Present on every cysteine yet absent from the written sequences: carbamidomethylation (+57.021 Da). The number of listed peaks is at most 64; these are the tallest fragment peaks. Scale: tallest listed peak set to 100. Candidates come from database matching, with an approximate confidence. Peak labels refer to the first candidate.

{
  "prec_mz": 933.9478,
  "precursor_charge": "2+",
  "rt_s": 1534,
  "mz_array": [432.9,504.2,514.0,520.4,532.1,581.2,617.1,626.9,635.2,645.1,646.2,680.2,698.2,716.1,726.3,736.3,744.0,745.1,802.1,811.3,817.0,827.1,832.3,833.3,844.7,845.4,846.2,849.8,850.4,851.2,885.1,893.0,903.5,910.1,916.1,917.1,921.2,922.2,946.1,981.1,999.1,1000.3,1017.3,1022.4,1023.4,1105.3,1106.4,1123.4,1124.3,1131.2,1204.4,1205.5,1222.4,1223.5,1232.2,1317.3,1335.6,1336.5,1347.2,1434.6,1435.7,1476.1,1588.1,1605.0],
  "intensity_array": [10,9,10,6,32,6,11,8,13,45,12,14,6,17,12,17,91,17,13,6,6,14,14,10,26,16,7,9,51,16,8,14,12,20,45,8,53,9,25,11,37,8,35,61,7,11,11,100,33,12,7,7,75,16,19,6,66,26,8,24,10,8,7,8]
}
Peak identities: 520.4 [y4], 635.2 [y5 +D], 736.3 [y6 +T], 850.4 [y7 +N], 921.2 [y8 +A], 1022.4 [y9 +T], 1123.4 [y10 +T], 1222.4 [y11 +V], 1335.6 [y12 +I], 1434.6 [y13 +V], 432.9 [b4], 532.1 [b5 +V], 645.1 [b6 +I], 744.0 [b7 +V], 845.4 [b8 +T], 1017.3 [b10 +TA], 1105.3 [y10-H2O], 1106.4 [y10-NH3], 1205.5 [y11-NH3], 1317.3 [y12-H2O], 514.0 [b5-H2O], 726.3 [b7-H2O], 504.2 [a5], 617.1 [a6 or y5-H2O], 832.3 [y7-H2O or y15++], 646.2 [b6 13C], 745.1 [b7 13C], 846.2 [b8 13C], 922.2 [y8 13C], 1023.4 [y9 13C], 1124.3 [y10 13C], 1223.5 [y11 13C], 1336.5 [y12 13C], 1435.7 [y13 13C]
Assignment: GM(ox)DIVIVTTANTDEESR
Conf.: 99%
Runners-up: none
Mods: oxidation on M2 | Formula: C75H127N21O32S | Calculated mass: 1865.8677 Da | Mass error: +7.2 ppm | Intensity explained: 69% | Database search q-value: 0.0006 | From protein: Large ribosomal subunit protein uL5 (rplE, A0A2T5IP92) | Protein positions: 151-167 | Observed mass: 1865.881 Da | Residues the ladder does not order: G1-I4, E14-R17

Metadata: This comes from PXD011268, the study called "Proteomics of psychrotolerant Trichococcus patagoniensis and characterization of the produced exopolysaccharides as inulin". The sample was prepared from Trichococcus patagoniensis. The protease used was trypsin. Which instrument and fragmentation? LTQ Orbitrap and CID. MS2 resolution: low (0.5 m/z tolerance).